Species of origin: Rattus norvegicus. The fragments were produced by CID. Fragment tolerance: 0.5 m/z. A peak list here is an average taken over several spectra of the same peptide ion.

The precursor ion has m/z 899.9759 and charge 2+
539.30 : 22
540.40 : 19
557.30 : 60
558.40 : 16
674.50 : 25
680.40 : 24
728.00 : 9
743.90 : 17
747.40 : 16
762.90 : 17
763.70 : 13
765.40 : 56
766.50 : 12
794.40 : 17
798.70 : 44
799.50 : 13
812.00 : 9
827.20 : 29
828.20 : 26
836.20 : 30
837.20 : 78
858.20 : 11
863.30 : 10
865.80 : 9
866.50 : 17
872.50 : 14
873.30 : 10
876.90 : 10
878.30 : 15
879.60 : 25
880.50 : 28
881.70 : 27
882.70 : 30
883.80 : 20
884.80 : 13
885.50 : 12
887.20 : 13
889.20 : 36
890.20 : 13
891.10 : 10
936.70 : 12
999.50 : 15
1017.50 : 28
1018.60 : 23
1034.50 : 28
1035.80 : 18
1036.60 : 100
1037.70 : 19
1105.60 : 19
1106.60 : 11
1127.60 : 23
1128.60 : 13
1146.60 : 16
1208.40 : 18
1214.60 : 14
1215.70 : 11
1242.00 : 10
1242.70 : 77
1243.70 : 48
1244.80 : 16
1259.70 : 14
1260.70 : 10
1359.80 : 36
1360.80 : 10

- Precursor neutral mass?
  From (m/z − 1.00728) × 2 we get 1797.937 Da.

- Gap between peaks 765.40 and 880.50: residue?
  Observed 115.10, residue mass 115.03, matched to aspartate (D).

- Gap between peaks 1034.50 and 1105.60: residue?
  The difference is 71.10, which corresponds to alanine (A), residue mass 71.04.

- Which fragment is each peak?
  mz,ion
557.30,y6
765.40,y8
880.50,y9
1017.50,y10
1146.60,y11
1259.70,y12
1034.50,b9
1105.60,b10
1242.70,b11
798.70,b15^2+
539.30,y6-H2O
999.50,y10-H2O
558.40,y6 isotope
766.50,y8 isotope
1018.60,y10 isotope
1106.60,b10 isotope
1243.70,b11 isotope
1260.70,y12 isotope

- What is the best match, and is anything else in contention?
  LAELLLEHDAHPNAAGK (very high)

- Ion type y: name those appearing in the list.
  y6, y8, y9, y10, y11 and y12.